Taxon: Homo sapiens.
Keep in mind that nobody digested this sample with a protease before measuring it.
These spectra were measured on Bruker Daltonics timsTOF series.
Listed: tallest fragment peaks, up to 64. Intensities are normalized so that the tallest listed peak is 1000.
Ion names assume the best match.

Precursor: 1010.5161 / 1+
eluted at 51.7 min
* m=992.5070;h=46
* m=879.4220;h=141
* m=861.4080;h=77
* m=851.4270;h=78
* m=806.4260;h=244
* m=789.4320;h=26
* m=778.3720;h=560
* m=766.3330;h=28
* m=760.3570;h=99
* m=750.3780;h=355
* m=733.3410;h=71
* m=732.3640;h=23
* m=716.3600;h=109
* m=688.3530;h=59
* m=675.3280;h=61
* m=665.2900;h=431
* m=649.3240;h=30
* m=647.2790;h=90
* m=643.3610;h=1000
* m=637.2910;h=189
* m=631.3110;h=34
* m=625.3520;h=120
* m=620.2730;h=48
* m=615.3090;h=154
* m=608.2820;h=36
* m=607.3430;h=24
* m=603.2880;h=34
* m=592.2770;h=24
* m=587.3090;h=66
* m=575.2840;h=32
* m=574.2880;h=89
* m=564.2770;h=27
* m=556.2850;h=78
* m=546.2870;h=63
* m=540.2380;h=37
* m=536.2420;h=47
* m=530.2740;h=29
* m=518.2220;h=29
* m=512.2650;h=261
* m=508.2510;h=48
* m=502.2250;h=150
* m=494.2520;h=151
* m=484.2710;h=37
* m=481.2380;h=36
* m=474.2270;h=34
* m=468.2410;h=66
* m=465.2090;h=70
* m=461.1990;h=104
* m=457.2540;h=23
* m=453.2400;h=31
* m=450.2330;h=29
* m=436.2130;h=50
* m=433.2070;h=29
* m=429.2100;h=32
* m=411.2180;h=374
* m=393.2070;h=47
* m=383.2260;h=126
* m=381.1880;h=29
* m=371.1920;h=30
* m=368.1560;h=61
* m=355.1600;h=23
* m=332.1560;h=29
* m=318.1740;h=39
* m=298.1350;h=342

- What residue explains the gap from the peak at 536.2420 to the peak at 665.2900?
  Gap 129.0480: glutamate (E), residue mass 129.0426.

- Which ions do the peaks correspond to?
  298.1350 is int. PAE | 332.1560 is int. YPA | 368.1560 is b3 | 411.2180 is int. PAEI | 457.2540 is y4-H2O | 461.1990 is int. YPAE | 465.2090 is b4 | 508.2510 is a5 | 512.2650 is int. PAEIT | 536.2420 is b5 | 625.3520 is y6-H2O | 637.2910 is a6 | 643.3610 is y6 | 647.2790 is b6-H2O | 665.2900 is b6 | 750.3780 is a7 | 760.3570 is b7-H2O | 778.3720 is b7 | 806.4260 is y7 | 851.4270 is a8 | 861.4080 is b8-H2O | 879.4220 is b8 | 992.5070 is prec-H2O

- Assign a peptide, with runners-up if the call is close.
  GFYPAEITL - 0.99

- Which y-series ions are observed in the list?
  y6 and y7.

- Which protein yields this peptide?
  HLA class I histocompatibility antigen, A alpha chain (HLA-A, P04439), residues 231 to 239 (not unique: other genes encoding it, 5).

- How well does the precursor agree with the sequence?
  Theory gives m/z 1010.5193; the error is then -3.2 ppm.

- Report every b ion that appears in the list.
  b3, b4, b5, b6, b7 and b8.